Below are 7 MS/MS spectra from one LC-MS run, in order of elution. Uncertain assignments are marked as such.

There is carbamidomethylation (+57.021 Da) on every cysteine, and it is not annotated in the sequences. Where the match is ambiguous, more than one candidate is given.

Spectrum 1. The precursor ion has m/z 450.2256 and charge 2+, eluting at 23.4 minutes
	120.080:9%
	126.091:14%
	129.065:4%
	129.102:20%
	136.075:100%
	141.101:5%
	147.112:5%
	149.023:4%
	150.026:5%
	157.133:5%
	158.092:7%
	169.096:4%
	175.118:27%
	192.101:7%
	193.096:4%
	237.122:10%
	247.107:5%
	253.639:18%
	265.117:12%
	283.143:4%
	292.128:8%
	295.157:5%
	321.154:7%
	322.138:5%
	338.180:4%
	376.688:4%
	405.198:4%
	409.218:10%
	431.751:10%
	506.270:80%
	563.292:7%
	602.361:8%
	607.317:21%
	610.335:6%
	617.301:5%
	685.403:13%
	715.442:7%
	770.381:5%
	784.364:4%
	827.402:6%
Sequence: AGYTPAYR at M+1 (near certain)
Explained intensity: 72%
Protein match: Altered inheritance of mitochondria protein 20 (AIM20, P40451)
Stretches of unproven order: none
Peak identities: b2 (129.07); imm(Y) (136.08); int(PA-CO) (141.10); y1-NH3 (158.09); int(PA) (169.10); y1 (175.12); int(YT-CO) (237.12); int(YT-H2O) (247.11); y4++ (253.64); int(YT) (265.12); b3 (292.13); y5-H2O++ (295.16); y2-NH3 (321.15); int(GYT) (322.14); y2 (338.18); y6-H2O++ (376.69); y7-H2O++ (405.20); y3 (409.22); y4 (506.27); y5 (607.32); y6 (770.38); y7 (827.40)

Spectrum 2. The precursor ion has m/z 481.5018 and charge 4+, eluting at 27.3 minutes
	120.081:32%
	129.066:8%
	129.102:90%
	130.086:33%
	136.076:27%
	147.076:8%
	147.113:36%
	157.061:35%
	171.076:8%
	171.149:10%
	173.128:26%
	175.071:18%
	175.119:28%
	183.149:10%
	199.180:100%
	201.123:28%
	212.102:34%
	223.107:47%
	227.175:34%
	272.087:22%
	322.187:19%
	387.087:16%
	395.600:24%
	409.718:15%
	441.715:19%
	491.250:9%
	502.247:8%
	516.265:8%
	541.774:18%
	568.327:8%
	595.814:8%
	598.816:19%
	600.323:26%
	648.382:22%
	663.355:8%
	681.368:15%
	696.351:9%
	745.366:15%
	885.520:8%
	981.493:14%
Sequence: IISSDPNITVHHM[Oxidation]SNLK at M+1 (very likely)
Explained intensity: 44%
Protein match: Chitobiosyldiphosphodolichol beta-mannosyltransferase (ALG1, P16661)
Stretches of unproven order: S3-D5, P6-I8, H12-L16
Peak identities: y1-H2O (129.10); y1-NH3 (130.09); y1 (147.11); a2 (199.18); b2 (227.18); y7-CH4SO++ (409.72); y7++ (441.72); y8++ (491.25); b5 (516.27); y9++ (541.77); y6-CH4SO (681.37); y6 (745.37); y8 (981.49)

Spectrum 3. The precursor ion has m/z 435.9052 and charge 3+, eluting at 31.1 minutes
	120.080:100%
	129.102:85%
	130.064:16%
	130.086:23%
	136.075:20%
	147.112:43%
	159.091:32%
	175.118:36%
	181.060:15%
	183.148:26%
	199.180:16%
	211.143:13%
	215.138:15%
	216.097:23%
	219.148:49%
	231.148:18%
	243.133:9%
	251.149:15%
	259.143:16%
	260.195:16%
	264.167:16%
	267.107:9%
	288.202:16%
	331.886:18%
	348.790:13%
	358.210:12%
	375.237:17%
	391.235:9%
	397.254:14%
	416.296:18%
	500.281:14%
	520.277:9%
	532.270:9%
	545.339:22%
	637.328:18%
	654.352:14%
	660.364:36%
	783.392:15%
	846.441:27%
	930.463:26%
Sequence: KFVFEQEHLK at M+1 (near certain)
Explained intensity: 44%
Protein match: Putative guanine nucleotide-exchange factor SED4 (SED4, P25365)
Stretches of unproven order: K1-V3, Q6-E7
Peak identities: imm(F) (120.08); y1-H2O (129.10); y1-NH3 (130.09); y1 (147.11); b2-NH3 (259.14); y2 (260.20); b3-NH3 (358.21); b3 (375.24); y3 (397.25); y5-NH3 (637.33); y5 (654.35); y6 (783.39); y7 (930.46)

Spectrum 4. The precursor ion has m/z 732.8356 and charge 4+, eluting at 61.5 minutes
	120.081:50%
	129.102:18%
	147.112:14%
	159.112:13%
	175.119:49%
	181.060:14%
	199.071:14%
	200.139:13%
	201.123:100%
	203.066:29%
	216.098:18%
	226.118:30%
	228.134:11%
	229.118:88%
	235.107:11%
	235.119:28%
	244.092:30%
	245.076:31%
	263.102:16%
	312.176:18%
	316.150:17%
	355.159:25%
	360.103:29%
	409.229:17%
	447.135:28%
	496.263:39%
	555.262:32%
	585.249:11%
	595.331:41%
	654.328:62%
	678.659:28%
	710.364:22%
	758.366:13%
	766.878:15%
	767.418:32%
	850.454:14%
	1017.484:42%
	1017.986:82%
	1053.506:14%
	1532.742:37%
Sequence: VESDEDFAPQEFPHTDTDVIVNEHR at M+2 (very likely)
Explained intensity: 79%
Protein match: CDP-diacylglycerol--serine O-phosphatidyltransferase (CHO1, P08456)
Stretches of unproven order: V1-E2, D4-A8, P9-F12, P13-V19, N22-E23
Peak identities: imm(F) (120.08); y1 (175.12); a2 (201.12); int(SD) (203.07); int(NE-CO) (216.10); int(PQ) (226.12); b2 (229.12); int(DF-CO) (235.11); int(PH) (235.12); int(NE) (244.09); int(DE) (245.08); int(DF) (263.10); y2 (312.18); b3 (316.15); int(PQE) (355.16); int(DED) (360.10); int(SDED) (447.14); y4 (555.26); y5 (654.33); y17+++ (678.66); y13-NH3++ (758.37); y13++ (766.88); y6 (767.42); y17++ (1017.48); y17++ M+1 (1017.99); y13 (1532.74)

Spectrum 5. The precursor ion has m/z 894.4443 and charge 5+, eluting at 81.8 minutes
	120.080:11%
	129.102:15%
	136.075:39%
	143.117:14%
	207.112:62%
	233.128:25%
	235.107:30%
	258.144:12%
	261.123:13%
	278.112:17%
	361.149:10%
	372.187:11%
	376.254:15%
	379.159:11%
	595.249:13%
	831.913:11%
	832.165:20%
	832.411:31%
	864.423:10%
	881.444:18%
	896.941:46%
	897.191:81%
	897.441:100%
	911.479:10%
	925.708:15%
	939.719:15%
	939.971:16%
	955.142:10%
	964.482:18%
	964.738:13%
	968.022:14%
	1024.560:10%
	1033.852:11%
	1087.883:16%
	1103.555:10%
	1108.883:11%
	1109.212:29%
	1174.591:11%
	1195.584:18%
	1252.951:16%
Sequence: SFYNTVGIPYPEHVGM[Oxidation]SEEQHLLWETNRLPLSAYDTKK at M+2 (toss-up)
Peak identities: imm(F) (120.08); y1-H2O (129.10); imm(Y) (136.08); a2 (207.11); b2 (235.11); int(TVG) (258.14); int(YNT-H2O) (361.15); int(NTVG) (372.19); y3 (376.25); int(YNT) (379.16); b5-H2O (595.25); b8-H2O (864.42); y15++ (911.48); y16++ (968.02); y17++ (1024.56); y28+++ (1108.88); y28+++ M+1 (1109.21); y30+++ (1195.58)

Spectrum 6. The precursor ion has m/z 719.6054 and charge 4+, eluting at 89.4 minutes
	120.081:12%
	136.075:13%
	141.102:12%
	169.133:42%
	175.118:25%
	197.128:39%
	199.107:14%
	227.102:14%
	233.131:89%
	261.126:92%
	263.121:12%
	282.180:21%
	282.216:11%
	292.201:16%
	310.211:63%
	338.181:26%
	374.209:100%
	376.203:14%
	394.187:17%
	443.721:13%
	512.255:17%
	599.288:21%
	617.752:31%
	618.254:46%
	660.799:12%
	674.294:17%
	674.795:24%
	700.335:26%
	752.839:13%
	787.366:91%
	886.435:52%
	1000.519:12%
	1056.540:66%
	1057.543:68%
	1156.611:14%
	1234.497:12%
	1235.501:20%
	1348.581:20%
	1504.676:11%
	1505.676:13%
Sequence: M[Oxidation]LLPEGATDHYFTDLVGLVSTSHAER (very likely)
Explained intensity: 68%
Protein match: Dolichyl-diphosphooligosaccharide--protein glycosyltransferase subunit 1 (OST1, P41543)
Stretches of unproven order: M1-L2, P4-V16, G17-L18, H23-E25
Peak identities: imm(F) (120.08); imm(Y) (136.08); y1 (175.12); b2-CH4SO (197.13); int(PE-CO) (199.11); int(PE) (227.10); a2 (233.13); b2 (261.13); b3-CH4SO (310.21); b3 (374.21); y7++ (394.19); y8++ (443.72); y4 (512.26); y5 (599.29); y6 (700.34); y7 (787.37); y8 (886.44); y10 (1056.54); y10 M+1 (1057.54)

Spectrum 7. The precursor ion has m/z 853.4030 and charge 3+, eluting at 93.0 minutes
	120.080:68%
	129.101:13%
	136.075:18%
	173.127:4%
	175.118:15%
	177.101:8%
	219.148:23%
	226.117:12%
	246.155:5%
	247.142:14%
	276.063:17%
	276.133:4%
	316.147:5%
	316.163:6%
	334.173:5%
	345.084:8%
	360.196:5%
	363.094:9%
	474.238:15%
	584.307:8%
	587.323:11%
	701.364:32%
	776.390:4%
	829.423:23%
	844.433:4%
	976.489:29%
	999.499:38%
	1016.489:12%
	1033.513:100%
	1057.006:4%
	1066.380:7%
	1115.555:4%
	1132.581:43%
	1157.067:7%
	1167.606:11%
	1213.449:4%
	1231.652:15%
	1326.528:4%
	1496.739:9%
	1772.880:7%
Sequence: CN[Deamidated]SWTSGSQGFLVVGFQNLNNAR at M+1 (very likely)
Explained intensity: 68%
Protein match: Dolichyl-diphosphooligosaccharide--protein glycosyltransferase subunit WBP1 (WBP1, P33767)
Stretches of unproven order: C1-N2, W4-G10
Peak identities: imm(F) (120.08); y1 (175.12); y2 (246.16); b2 (276.06); int(FQ) (276.13); b3-H2O (345.08); y3 (360.20); b3 (363.09); y4 (474.24); y5 (587.32); y6 (701.36); y7 (829.42); y8 (976.49); y9-NH3 (1016.49); y9 (1033.51); b10 (1066.38); y10-NH3 (1115.56); y10 (1132.58); b11 (1213.45); y11 (1231.65); b12 (1326.53)

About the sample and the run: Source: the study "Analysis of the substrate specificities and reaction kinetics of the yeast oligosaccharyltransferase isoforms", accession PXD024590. Origin (species): Saccharomyces cerevisiae. The study compares the two isoforms of the yeast oligosaccharyltransferase complex, containing either Ost3p or Ost6p, purified from engineered strains that express only one isoform. Mass spectrometry of the purified complexes measured glycosylation site occupancy (after EndoH treatment) and site-specific glycan profiles on the complex glycoproteins Stt3p, Wbp1p and Ost1p. Kinetic assays with synthetic peptides and lipid-linked oligosaccharides were done separately by UPLC. Immunopurified OST complexes (Ost4-1D4 tag) digested by FASP with trypsin; for site occupancy, peptides deglycosylated with EndoH; C18 ZipTip desalting; nanoLC C18 on Q Exactive, HCD data-dependent MS/MS (400–2000 m/z for occupancy, 800–2000 m/z for glycoprofiling). Conditions of this sample: strain: BY4742 derivative; material: purified oligosaccharyltransferase complex; genotype: OST3 complex only (ost6 deletion, OST3 overexpression, OST4-1D4 tag); extract: tryptic peptides, EndoH deglycosylated. The digestion used trypsin. The spectra come from Q Exactive, and fragmentation was by HCD.